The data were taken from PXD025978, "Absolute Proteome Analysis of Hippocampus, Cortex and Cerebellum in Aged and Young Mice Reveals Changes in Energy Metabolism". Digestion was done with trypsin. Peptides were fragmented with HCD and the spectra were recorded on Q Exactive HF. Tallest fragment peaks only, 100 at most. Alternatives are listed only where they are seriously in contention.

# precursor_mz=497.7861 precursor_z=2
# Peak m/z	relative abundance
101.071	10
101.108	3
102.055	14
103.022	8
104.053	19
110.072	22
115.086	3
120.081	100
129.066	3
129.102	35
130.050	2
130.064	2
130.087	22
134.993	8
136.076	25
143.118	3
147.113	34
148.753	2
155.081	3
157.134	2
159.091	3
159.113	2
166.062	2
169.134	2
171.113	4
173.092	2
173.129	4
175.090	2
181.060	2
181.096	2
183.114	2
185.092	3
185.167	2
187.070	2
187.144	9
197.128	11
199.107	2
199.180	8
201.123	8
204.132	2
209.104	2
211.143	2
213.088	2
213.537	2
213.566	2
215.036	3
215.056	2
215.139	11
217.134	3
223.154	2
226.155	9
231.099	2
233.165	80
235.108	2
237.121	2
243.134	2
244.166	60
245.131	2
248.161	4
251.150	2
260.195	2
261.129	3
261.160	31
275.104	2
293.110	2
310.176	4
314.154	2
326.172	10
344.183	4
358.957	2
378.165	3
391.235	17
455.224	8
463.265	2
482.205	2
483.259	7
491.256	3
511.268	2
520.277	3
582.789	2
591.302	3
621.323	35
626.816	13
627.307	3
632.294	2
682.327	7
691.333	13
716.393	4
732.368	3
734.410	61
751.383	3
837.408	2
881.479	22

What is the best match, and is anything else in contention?
LFITEFPK, 0.99

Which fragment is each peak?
{"y1 +K": 147.113, "y2 +P": 244.166, "y3 +F": 391.235, "y4 +E": 520.277, "y5 +T": 621.323, "y6 +I": 734.410, "y7 +F": 881.479, "b2 +LF": 261.160, "y1-18": 129.102, "y1-17": 130.087, "y2-18": 226.155, "y6-18": 716.393, "a2": 233.165, "int(IT-28)": 187.144, "int(IT-18)": 197.128, "int(TE-18)": 213.088, "int(IT)": 215.139, "int(FP-28)": 217.134, "int(TE)": 231.099, "int(FP)": 245.131, "int(ITE-18)": 326.172, "int(ITE)": 344.183, "int(TEF)": 378.165, "K immonium": 101.108, "E immonium": 102.055, "F immonium": 120.081}

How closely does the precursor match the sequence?
Taking 497.7840 as the calculated m/z, the error equals +4.1 ppm.

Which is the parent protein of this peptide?
5'-AMP-activated protein kinase subunit gamma-1 (Prkag1, O54950), residues 177 to 184.

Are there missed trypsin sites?
No site was missed.